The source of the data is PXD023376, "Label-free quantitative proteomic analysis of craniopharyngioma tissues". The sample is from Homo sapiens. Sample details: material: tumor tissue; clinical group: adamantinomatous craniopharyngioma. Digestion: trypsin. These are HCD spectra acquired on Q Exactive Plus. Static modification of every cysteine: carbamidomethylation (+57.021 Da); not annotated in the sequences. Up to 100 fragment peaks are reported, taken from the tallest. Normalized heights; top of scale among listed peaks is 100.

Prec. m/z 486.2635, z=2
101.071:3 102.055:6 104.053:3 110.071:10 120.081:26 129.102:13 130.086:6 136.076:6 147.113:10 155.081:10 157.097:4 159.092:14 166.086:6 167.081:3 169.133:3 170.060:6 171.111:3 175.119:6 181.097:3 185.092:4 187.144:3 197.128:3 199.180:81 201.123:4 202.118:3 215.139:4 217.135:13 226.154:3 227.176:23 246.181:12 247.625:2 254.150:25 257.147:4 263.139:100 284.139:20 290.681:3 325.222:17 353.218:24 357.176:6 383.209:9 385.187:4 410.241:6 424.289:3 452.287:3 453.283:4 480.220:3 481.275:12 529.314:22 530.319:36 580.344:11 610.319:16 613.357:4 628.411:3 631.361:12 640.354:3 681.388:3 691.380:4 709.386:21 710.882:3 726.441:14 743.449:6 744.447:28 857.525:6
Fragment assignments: y1 +F 166.086, y2 +P 263.139, b2 +VP 197.128, b3 +G 254.150, b4 +V 353.218, b5 +V 452.287, b7 +GA 580.344, b8 +E 709.386, b8-18 691.380, a2 169.133, a3 226.154, a4 325.222, a5 424.289, a8 681.388, int. VGAE 357.176, int. PGVVG 410.241, int. PGVVGA 481.275, imm(E) 102.055, imm(F) 120.081
Potential peptides:
#1 VPGVVGAEPF: almost certain, 99%
PTMs: none
Matched intensity: 39%
Backbone bonds with an ion: 7 of 9
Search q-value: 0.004
Precursor neutral mass: 970.512 Da
Order taken from the database: V1-P2, G6-A7